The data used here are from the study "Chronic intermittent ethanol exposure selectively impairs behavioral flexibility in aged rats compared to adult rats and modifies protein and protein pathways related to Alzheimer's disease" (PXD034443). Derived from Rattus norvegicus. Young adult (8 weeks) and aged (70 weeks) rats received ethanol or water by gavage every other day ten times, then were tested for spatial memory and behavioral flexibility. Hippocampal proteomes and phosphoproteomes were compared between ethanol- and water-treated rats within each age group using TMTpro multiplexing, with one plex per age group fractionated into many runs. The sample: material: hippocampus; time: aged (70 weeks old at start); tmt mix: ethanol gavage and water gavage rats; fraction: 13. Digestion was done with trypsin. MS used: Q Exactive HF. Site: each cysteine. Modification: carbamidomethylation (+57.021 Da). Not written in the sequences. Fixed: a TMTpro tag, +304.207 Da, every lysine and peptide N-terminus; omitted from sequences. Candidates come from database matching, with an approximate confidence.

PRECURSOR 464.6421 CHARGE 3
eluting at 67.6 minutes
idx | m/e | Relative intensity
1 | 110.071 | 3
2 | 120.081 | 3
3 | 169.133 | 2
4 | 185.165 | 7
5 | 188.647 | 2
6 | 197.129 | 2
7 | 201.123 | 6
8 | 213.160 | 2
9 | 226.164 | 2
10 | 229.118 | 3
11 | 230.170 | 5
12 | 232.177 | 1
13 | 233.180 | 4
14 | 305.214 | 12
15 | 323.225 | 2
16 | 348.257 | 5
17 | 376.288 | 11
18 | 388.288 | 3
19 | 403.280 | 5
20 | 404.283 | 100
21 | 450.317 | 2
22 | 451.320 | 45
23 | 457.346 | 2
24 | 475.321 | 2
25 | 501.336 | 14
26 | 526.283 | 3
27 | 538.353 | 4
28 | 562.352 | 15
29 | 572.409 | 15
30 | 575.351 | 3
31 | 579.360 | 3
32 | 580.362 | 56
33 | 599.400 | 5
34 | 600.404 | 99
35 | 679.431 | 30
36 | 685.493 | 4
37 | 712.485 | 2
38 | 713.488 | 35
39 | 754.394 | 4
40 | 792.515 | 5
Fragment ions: y1 451.320; y1 2+ 226.164; y2 580.362; y3 679.431; y4 792.515; b1 404.283; b2 501.336; b3 600.404; b4 713.488; y2-H2O 562.352; a1 376.288; a3 572.409; a4 685.493; internal PV-CO 169.133; internal VI-CO 185.165; internal PV 197.129; internal VE-CO 201.123; internal VI 213.160; internal VE 229.118; intact tag 305.214
Peptide call: VPVIVEK (99%)
Modifications: only the fixed ones
Monoisotopic mass: 1390.9045 Da
Mass error: -0.0 ppm
Matched intensity: 88%
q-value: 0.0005
Neutral mass: 1390.904 Da
Residues the ladder does not order: none